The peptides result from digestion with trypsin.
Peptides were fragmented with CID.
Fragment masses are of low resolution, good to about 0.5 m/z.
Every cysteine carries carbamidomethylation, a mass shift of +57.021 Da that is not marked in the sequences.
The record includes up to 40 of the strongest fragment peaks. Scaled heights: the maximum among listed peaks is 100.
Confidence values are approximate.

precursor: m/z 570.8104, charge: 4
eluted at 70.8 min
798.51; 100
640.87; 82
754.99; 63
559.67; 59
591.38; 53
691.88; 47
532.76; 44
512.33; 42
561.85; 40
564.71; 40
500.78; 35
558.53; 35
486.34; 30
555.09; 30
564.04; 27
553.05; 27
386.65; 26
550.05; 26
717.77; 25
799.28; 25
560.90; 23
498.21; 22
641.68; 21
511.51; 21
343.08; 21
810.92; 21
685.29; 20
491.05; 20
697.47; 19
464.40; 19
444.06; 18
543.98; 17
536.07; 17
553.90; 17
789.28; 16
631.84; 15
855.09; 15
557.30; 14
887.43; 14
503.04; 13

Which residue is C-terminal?
Lysine, K.

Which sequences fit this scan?
1) KVTDQISDIVYKDDLTWLK (prob. 99%)

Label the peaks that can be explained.
* 386.65 = b7++
* 444.06 = b4 or b8++
* 500.78 = b9++
* 532.76 = y13+++
* 591.38 = y9++
* 631.84 = b11++ or y10-H2O++
* 640.87 = y10++
* 685.29 = b6 or y17+++
* 697.47 = y11++
* 754.99 = y12++
* 798.51 = y13++
* 810.92 = b14++
* 855.09 = y14++
* 887.43 = b8

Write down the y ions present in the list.
y9, y10, y11, y12, y13 and y14.

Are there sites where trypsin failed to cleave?
Missed after K1 and K12; count 2.